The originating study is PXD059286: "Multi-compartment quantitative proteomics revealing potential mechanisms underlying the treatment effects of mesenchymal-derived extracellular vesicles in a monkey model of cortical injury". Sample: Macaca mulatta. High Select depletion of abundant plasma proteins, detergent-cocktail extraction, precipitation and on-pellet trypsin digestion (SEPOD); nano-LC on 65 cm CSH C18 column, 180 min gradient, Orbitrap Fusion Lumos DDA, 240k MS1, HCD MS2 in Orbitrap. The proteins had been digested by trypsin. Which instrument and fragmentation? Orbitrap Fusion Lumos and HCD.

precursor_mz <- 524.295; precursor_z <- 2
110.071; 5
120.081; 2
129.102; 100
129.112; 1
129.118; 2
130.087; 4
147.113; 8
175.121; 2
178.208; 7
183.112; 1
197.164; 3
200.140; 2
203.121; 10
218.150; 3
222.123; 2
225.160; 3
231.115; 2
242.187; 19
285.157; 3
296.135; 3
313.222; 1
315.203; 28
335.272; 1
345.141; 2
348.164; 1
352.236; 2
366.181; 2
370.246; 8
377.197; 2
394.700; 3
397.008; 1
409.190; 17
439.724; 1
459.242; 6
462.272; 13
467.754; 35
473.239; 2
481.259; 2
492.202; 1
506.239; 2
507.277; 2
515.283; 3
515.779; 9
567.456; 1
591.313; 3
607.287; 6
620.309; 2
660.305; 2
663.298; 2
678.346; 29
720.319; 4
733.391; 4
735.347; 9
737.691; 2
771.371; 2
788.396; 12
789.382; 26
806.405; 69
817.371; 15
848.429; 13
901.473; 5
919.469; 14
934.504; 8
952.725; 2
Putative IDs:
#1 IKQSEFPAK - confident
Modified residues: none | Calculated mass: 1046.5760 Da | Intensity explained: 72% | Backbone bonds with an ion: 8 of 8 | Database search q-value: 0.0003 | Precursor neutral mass: 1046.575 Da
Identified fragments:
110.071; 5 = unknown
120.081; 2 = Imm-F
129.102; 100 = y1-H2O
129.112; 1 = unknown
129.118; 2 = unknown
130.087; 4 = y1-NH3
147.113; 8 = y1
175.121; 2 = unknown
178.208; 7 = unknown
183.112; 1 = unknown
197.164; 3 = unknown
200.140; 2 = y2-H2O
203.121; 10 = unknown
218.150; 3 = y2
222.123; 2 = unknown
225.160; 3 = b2-NH3
231.115; 2 = unknown
242.187; 19 = b2
285.157; 3 = unknown
296.135; 3 = unknown
313.222; 1 = unknown
315.203; 28 = y3
335.272; 1 = unknown
345.141; 2 = int QSE
348.164; 1 = unknown
352.236; 2 = b3-H2O
366.181; 2 = unknown
370.246; 8 = b3
377.197; 2 = unknown
394.700; 3 = y7-H2O++
397.008; 1 = unknown
409.190; 17 = unknown
439.724; 1 = unknown
459.242; 6 = y8-NH3++
462.272; 13 = y4
467.754; 35 = y8++
473.239; 2 = int KQSE
481.259; 2 = unknown
492.202; 1 = unknown
506.239; 2 = unknown
507.277; 2 = unknown
515.283; 3 = unknown
515.779; 9 = p-NH3++
567.456; 1 = unknown
591.313; 3 = y5
607.287; 6 = unknown
620.309; 2 = unknown
660.305; 2 = unknown
663.298; 2 = unknown
678.346; 29 = y6
720.319; 4 = unknown
733.391; 4 = b6
735.347; 9 = unknown
737.691; 2 = unknown
771.371; 2 = unknown
788.396; 12 = y7-H2O
789.382; 26 = y7-NH3
806.405; 69 = y7
817.371; 15 = unknown
848.429; 13 = unknown
901.473; 5 = b8
919.469; 14 = unknown
934.504; 8 = y8
952.725; 2 = unknown